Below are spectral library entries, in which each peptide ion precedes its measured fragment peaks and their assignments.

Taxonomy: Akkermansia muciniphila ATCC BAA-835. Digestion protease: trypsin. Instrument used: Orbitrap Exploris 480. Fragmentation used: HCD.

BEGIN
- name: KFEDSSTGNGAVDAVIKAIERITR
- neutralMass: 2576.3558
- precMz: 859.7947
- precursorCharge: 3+
mz	rel_int	annotation
101.071	0.12
101.108	0.06	a1
102.055	0.19	immonium E
104.053	0.19
110.071	0.23
120.081	0.38	immonium F
129.102	1.00
136.076	0.47
141.103	0.07
159.092	0.08
169.097	0.10
169.134	0.09
171.114	0.08
173.092	0.07
173.129	0.13
175.119	0.15	y1
183.149	0.08
185.092	0.07
199.181	0.11
200.140	0.07
201.123	0.15
215.138	0.07
226.119	0.08
228.135	0.07	GAV internal
240.134	0.09
242.149	0.09
244.166	0.10
276.171	0.10	b2
314.208	0.09
405.215	0.08	b3
433.174	0.08
520.235	0.17	b4
617.294	0.09
635.404	0.13	y11++
642.339	0.10
674.350	0.08
729.388	0.07
762.405	0.07
773.398	0.06
805.427	0.10
806.470	0.11	y15++
831.470	0.07
832.454	0.09
836.435	0.07
839.460	0.07
842.465	0.08
845.452	0.08
846.448	0.08
848.119	0.07
849.443	0.12
851.441	0.11	b17-H2O++
853.797	0.31	p-H2O+++
854.123	0.53	p-NH3+++
855.137	0.08
857.481	0.08
862.459	0.08
863.508	0.10	y16++
868.444	0.08
887.459	0.09
892.012	0.16	y17++
892.509	0.23	y17++ iso1
896.480	0.06
896.955	0.11
898.479	0.07
902.458	0.07
919.478	0.07
937.491	0.07
942.539	0.23	y18++
970.570	0.07
971.526	0.08
977.520	0.09
978.509	0.10
986.058	0.22	y19++
990.521	0.07
1000.507	0.06
1002.502	0.08
1014.042	0.07
1029.566	0.33	y20++
1030.067	0.46	y20++ iso1
1030.534	0.20
1038.527	0.12
1066.560	0.08
1074.562	0.07
1077.584	0.08
1078.590	0.09
1080.607	0.06
1087.085	0.32	y21++
1089.064	0.11
1099.650	0.16
1113.576	0.08
1136.592	0.09
1142.588	0.11	b22-H2O++
1143.118	0.09
1143.617	0.15
1151.612	0.38	b22++
1202.642	0.07
1225.138	0.28	y23++
1226.599	0.07
1230.665	0.08
1291.682	0.07
END
Confidence in the match: 99%